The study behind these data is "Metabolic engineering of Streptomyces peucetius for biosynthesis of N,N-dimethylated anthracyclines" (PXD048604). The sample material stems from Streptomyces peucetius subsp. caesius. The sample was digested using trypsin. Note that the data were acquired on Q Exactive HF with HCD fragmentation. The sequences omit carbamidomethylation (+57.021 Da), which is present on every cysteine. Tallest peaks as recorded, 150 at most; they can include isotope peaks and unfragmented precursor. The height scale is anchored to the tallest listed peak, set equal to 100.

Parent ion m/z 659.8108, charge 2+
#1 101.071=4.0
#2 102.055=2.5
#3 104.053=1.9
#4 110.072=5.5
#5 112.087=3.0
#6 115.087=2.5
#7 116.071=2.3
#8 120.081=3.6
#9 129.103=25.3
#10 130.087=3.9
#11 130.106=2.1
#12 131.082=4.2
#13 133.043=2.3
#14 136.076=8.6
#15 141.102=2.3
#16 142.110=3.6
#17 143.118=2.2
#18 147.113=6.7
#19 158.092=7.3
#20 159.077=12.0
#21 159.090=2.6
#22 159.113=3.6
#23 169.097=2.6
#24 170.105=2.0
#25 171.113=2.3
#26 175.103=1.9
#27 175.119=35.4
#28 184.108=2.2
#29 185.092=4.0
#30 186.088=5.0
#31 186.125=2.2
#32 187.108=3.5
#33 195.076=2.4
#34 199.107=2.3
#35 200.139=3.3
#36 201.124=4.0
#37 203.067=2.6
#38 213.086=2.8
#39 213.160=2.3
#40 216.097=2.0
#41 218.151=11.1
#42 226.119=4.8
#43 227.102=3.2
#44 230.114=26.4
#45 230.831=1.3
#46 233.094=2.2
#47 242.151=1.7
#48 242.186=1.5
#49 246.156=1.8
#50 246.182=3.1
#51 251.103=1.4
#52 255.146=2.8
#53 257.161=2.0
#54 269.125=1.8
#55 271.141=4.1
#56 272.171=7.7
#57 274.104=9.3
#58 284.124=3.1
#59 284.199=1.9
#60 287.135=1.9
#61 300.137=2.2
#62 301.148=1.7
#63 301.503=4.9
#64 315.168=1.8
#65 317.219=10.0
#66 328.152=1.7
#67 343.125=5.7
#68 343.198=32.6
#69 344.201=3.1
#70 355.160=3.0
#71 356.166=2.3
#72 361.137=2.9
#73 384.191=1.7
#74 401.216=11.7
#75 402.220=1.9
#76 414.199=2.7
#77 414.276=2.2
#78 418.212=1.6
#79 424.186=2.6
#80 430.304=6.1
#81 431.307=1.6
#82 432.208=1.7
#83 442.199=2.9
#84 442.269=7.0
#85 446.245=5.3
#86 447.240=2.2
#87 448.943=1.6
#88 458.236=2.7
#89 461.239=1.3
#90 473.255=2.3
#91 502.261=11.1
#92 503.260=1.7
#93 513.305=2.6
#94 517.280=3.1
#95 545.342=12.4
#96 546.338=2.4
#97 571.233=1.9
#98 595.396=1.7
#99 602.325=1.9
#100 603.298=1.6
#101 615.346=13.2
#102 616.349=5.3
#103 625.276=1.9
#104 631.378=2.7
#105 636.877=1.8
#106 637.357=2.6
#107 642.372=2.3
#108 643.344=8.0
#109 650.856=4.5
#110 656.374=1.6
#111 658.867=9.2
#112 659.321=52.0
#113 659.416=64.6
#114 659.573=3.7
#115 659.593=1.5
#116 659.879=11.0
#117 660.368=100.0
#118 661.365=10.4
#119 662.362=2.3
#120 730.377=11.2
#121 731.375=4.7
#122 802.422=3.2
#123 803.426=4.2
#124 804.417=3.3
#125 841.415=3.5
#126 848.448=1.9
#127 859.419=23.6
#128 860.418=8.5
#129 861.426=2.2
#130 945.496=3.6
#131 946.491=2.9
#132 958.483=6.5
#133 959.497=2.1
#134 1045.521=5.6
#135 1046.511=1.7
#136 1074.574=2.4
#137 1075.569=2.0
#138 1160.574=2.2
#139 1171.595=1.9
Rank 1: TGDSVEDITPER (very strong)
Modified residues: none
Chemical formula: C53H87N15O24
Error: +1.7 ppm
Cleavages seen: 9 of 11
Taxon: Streptomyces peucetius
Precursor neutral mass: 1317.607 Da
Assignments: 102.06 E immonium; 112.09 R-NH3 immonium; 131.08 a2; 158.09 y1-NH3; 159.08 b2; 175.12 y1; 274.10 b3; 287.14 y2-NH3; 328.15 internal TPE; 343.13 b4-H2O; 361.14 b4; 384.19 y3-NH3; 401.22 y3; 402.22 y3 iso1; 442.20 b5-H2O; 502.26 y4; 503.26 y4 iso1; 571.23 b6-H2O; 615.35 y5; 616.35 y5 iso1; 730.38 y6; 731.38 y6 iso1; 841.42 y7-H2O; 859.42 y7; 860.42 y7 iso1; 861.43 y7 iso2; 958.48 y8; 1045.52 y9